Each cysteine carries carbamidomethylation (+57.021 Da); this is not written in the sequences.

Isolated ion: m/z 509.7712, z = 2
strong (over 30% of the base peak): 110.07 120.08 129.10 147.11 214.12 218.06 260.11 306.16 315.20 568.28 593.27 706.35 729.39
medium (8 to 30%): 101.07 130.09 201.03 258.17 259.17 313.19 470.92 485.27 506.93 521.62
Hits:
1. VNVLATDMR - 98%
Modifications: none
Molecular formula: C42H75N13O14S
Theoretical neutral mass: 1017.5277 Da
Precursor error: +0.1 ppm
Bonds covered: 4 of 8
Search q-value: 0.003
Source protein: ABC transporter ATP-binding protein (MSMEI_3040, I7GAI5)
Residues: 294-302
Precursor neutral mass: 1017.528 Da
Labelled peaks:
y_2 306.16
y_5 593.27
y_6 706.35
b_2 214.12
b_3 313.19

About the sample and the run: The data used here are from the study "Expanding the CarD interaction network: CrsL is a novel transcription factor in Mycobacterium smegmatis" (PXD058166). Sample origin: Mycolicibacterium smegmatis. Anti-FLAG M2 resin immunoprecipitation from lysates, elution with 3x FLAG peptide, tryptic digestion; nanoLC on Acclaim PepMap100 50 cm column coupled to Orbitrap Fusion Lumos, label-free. Experimental condition: material: cells; genotype: CarD-FLAG; treatment: anhydrotetracycline induction; dose: 1 ng/mL anhydrotetracycline; time: stationary phase (24 h); medium: Middlebrook 7H9 with 0.2% glycerol and 0.05% Tween 80; extract: anti-FLAG immunoprecipitation eluate. The sample was digested using trypsin. Mass spectrometer: Orbitrap Fusion Lumos. Fragmentation method: HCD.